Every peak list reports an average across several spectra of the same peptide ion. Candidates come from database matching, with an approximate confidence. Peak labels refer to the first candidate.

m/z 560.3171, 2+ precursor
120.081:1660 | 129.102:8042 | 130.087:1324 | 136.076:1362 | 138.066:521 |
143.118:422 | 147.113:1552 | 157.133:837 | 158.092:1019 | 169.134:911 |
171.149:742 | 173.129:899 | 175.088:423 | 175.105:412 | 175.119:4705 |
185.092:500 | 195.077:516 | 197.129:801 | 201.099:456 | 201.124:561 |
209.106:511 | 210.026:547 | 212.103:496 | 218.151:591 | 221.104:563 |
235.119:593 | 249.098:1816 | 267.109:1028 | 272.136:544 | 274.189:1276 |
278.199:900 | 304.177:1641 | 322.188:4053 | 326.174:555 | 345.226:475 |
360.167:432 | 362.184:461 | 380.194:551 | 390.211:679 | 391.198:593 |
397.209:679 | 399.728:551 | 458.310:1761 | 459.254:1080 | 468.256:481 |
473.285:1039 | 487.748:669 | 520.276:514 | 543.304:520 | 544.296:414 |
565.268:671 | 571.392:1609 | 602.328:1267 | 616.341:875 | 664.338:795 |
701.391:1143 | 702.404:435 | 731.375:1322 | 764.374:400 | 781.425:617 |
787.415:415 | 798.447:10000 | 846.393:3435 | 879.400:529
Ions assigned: y1 at 175.119; y4 at 473.285; y5 at 602.328; y6 at 701.391; y7 at 798.447; y7 2+ at 399.728; y8 2+ at 468.256; b3 at 322.188; y1-NH3 at 158.092; y2-NH3 at 272.136; y7-NH3 at 781.425; y8-H2O 2+ at 459.254; b3-H2O at 304.177; a2 at 157.133; internal PVE at 326.174; internal PVEA at 397.209; y6 isotope at 702.404
Rank 1: LAHPVEAINR [99%]
PTMs: none
Formula: C49H82N16O14
Theoretical neutral mass: 1118.6196 Da
Share of listed intensity explained: 40%
Backbone bonds with an ion: 6 of 9

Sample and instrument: Origin (species): Escherichia coli. Fragmented using HCD.